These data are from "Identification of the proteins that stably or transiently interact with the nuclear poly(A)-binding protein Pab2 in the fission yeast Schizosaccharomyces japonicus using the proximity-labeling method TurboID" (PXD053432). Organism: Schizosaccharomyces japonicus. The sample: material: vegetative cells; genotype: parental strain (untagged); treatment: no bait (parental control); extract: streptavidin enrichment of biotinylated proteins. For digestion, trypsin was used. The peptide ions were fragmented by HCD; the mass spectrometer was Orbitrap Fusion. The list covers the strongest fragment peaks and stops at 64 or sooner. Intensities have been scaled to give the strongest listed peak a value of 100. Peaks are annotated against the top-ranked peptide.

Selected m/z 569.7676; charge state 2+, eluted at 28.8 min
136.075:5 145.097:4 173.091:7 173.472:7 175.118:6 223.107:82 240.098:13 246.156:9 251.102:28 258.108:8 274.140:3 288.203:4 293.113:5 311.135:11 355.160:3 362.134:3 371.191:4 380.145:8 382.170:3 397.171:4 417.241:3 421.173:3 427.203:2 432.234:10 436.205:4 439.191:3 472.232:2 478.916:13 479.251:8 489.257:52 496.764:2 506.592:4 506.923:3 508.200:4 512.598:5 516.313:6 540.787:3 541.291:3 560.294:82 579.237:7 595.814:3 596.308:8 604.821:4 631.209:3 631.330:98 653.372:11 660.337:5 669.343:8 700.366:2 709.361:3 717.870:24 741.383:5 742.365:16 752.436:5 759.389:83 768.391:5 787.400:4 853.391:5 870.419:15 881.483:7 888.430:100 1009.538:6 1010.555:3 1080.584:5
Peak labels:
- 175.118: y1 +R
- 246.156: y2 +A
- 432.234: y3 +W
- 489.257: y4 +G
- 560.294: y5 +A
- 631.330: y6 +A
- 759.389: y7 +Q
- 888.430: y8 +E
- 251.102: b2 +SY
- 380.145: b3 +E
- 508.200: b4 +Q
- 579.237: b5 +A
- 472.232: y4-NH3
- 742.365: y7-NH3
- 870.419: y8-H2O
- 436.205: y8-NH3²⁺
- 362.134: b3-H2O
- 223.107: a2
- 240.098: internal EQ-H2O
- 258.108: internal EQ
- 293.113: internal YE
- 421.173: internal YEQ
- 136.075: imm(Y)
ID: SYEQAAGWAR [99%]
Mods: none; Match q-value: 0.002; Precursor neutral mass: 1137.521 Da; Residues whose order the peaks leave open: S1-Y2